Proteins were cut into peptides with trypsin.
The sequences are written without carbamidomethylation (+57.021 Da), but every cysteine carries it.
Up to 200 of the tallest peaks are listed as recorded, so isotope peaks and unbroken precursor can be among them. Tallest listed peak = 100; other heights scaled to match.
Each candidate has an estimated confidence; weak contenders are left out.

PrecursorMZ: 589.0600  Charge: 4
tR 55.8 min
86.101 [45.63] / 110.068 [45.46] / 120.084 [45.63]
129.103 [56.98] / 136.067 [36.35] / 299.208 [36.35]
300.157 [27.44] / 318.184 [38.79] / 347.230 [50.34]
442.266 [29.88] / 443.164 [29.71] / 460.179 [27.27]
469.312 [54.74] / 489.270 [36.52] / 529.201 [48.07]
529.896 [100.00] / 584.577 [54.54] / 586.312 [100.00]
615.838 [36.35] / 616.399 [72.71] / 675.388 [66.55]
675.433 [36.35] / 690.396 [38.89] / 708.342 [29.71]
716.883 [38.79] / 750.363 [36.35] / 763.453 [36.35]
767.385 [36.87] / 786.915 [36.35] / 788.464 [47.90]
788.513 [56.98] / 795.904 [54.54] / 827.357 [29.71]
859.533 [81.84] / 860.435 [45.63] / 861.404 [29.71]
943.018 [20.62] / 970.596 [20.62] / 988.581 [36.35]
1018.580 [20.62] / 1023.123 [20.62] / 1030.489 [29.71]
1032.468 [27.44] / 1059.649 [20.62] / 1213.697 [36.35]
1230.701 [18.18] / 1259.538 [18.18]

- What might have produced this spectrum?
  GKIGIFFGTDSGNAEAIAEKISK [99%]

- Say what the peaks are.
  347.230 = y3; 675.388 = y6; 788.464 = y7; 859.533 = y8; 988.581 = y9; 1059.649 = y10; 1230.701 = y12; 615.838 = y12^2; 716.883 = y14^2; 767.385 = y15^2; 795.904 = y16^2; 299.208 = b3; 469.312 = b5; 616.399 = b6; 763.453 = b7; 129.103 = y1-H2O; 970.596 = y9-H2O; 708.342 = y14-NH3^2; 786.915 = y16-H2O^2; 860.435 = y17-H2O^2; 584.577 = precursor-H2O^4; 318.184 = internal GIF; 442.266 = internal IAEK; 120.084 = F immonium

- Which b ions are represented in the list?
  b3, b5, b6 and b7.

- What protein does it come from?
  Flavodoxin (fldA, O25776, Helicobacter pylori), residues 2 to 24.